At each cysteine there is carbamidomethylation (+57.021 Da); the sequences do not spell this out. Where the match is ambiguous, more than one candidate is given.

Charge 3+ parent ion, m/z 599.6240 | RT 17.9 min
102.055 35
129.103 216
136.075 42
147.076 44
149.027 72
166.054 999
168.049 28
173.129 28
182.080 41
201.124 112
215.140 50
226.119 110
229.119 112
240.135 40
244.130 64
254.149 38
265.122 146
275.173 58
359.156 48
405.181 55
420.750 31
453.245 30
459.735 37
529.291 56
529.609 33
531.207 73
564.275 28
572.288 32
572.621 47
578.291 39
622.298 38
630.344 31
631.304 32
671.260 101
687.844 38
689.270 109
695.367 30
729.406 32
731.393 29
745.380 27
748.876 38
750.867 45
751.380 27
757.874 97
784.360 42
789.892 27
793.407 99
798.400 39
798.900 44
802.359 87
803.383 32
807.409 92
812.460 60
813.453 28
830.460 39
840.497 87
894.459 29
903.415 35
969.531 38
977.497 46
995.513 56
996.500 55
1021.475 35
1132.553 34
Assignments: 166.054 y1+ +M[Oxidation], 265.122 y2+ +V, 793.407 y7+, 894.459 y8+ +T, 995.513 y9+ +T, 244.130 b2+ +DK, 359.156 b3+ +D, 531.207 b5+ +GD, 689.270 b7+ +GT, 802.359 b8+ +I, 903.415 b9+ +T, 1132.553 b11+ +TK, 631.304 b12++ +E, 687.844 b13++ +L, 201.124 y2-CH4SO+, 405.181 y4-H2O+, 830.460 y8-CH4SO+, 977.497 y9-H2O+, 226.119 b2-H2O+, 671.260 b7-H2O+, 622.298 b12-H2O++, 757.874 b15-H2O++, 807.409 b16-H2O++, 578.291 prec-CH4SO+++, 215.140 internal TI, 102.055 immonium E
Top hit: DKDGDGTITTKELGTVM[Oxidation]
Certainty: 99%
Alternative assignments: none
Mods: oxidation on M17
Formula: C73H125N19O31S
Error: -0.4 ppm
Bond coverage: 12 of 16
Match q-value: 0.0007
Protein match: Calmodulin-1 (CALM1, P0DP23)
Location: 21-37
Observed mass: 1795.850 Da
Peptide ends: one end was not made by the enzyme
Stretches of unproven order: D1-K2, G4-D5, G6-T7, G14-T15

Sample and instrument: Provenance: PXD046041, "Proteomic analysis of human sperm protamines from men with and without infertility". Sample species: Homo sapiens. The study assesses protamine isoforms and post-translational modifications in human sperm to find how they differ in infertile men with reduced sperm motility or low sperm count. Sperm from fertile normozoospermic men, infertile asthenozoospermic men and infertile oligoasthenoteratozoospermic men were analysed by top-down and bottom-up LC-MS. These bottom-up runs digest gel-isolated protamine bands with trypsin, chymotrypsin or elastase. Sample details: material: sperm; extract: acid-extracted protamines, gel bands of protamine 1 and 2. The proteins were cleaved with chymotrypsin. The peptides were measured on Orbitrap Fusion Lumos.